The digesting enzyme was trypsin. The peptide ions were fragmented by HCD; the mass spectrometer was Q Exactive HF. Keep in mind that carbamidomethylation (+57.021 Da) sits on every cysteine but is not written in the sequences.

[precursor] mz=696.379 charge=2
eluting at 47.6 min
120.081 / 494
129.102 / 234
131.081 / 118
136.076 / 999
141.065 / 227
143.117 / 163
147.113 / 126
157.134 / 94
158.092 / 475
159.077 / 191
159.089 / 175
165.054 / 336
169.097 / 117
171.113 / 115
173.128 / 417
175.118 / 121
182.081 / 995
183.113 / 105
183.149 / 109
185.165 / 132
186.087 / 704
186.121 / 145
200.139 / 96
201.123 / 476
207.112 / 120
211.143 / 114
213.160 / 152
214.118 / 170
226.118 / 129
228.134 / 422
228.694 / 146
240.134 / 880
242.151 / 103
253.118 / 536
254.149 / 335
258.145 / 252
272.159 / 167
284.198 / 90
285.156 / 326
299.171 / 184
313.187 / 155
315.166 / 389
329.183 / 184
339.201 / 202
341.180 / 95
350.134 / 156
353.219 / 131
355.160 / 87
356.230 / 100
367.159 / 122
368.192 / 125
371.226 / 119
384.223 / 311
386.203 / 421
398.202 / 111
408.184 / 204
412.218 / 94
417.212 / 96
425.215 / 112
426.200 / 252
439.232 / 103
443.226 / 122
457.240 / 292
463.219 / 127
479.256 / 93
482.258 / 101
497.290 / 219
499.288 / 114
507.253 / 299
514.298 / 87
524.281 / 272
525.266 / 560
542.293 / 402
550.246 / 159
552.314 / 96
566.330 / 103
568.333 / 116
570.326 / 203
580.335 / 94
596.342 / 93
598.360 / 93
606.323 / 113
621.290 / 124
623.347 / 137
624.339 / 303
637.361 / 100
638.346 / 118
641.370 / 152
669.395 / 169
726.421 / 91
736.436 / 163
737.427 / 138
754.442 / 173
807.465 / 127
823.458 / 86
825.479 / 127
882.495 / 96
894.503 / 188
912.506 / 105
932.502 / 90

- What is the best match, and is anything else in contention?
  GTVANVVLASLNAY (prob. 99%)

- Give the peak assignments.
  131.081 → a2
136.076 → immonium Y
141.065 → b2-18
143.117 → internal VA-28
158.092 → internal AN-28
159.077 → b2
171.113 → internal VA
173.128 → internal TV-28
182.081 → y1
183.113 → internal TV-18
185.165 → internal VL-28
186.087 → internal AN
200.139 → internal LN-28
201.123 → internal TV
213.160 → internal VL
214.118 → internal NV
228.134 → internal LN
240.134 → b3-18
253.118 → y2
254.149 → internal TVA-18
258.145 → b3
272.159 → internal TVA
284.198 → internal VLA
285.156 → internal VAN
299.171 → internal LNA
313.187 → internal NVV
315.166 → internal SLN
329.183 → b4
350.134 → y3-17
367.159 → y3
371.226 → internal VLAS
384.223 → internal VANV
386.203 → internal TVAN
425.215 → b5-18
426.200 → b5-17
443.226 → b5
463.219 → y4-17
514.298 → a6
524.281 → b6-18
525.266 → b6-17
542.293 → b6
550.246 → y5-17
621.290 → y6-17
623.347 → b7-18
624.339 → b7-17
641.370 → b7
736.436 → b8-18
737.427 → b8-17
754.442 → b8
807.465 → b9-18
825.479 → b9
894.503 → b10-18
912.506 → b10
932.502 → y9-17

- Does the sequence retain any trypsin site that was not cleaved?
  Missed sites: 0.